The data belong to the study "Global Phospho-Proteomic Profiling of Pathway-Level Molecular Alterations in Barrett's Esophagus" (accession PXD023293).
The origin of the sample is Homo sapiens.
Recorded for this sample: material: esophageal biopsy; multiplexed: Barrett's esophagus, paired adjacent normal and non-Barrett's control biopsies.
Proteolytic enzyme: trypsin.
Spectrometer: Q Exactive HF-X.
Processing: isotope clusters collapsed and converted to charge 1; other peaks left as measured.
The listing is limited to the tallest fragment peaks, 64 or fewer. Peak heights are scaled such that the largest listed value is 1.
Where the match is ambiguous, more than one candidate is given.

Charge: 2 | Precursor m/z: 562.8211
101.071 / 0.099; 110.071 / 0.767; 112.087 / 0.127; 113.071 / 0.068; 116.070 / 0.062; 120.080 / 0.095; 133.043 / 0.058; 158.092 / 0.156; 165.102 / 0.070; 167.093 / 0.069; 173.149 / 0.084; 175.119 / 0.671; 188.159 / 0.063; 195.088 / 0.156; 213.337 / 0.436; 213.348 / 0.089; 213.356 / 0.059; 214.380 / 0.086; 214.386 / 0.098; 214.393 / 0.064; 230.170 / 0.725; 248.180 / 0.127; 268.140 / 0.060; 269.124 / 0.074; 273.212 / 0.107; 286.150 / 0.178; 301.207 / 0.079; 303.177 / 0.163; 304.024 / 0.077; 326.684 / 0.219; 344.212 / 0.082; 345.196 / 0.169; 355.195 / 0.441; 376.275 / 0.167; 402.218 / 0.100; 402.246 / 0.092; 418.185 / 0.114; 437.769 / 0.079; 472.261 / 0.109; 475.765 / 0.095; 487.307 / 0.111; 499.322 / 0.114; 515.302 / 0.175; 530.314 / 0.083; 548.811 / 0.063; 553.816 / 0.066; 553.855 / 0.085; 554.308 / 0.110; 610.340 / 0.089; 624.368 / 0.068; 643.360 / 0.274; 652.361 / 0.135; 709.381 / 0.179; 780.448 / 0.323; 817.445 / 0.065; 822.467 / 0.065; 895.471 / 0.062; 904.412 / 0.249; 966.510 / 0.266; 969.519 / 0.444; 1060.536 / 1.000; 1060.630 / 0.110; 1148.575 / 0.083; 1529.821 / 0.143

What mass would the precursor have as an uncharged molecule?
1123.628 Da = 2 × (m/z − 1.00728).

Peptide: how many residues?
8 amino acid residues.

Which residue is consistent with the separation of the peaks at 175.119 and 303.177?
A difference of 128.058 is observed; it matches glutamine (Q), residue mass 128.059.

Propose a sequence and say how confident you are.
{"[TMT6plex]-DGLHGIQR": "99%"}

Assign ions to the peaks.
110.071 (imm H) | 230.170 (whole tag) | 175.119 (y1) | 355.195 (b5²⁺) | 780.448 (y7) | 326.684 (b4²⁺) | 709.381 (b5) | 286.150 (y2-NH3) | 515.302 (b3) | 345.196 (b1) | 303.177 (y2) | 158.092 (y1-NH3) | 652.361 (b4) | 112.087 (imm R-NH3) | 487.307 (a3) | 554.308 (parent-NH3²⁺) | 402.218 (b2) | 101.071 (imm Q) | 475.765 (b7²⁺) | 610.340 (y5) | 624.368 (a4) | 553.816 (parent-H2O²⁺) | 822.467 (b6)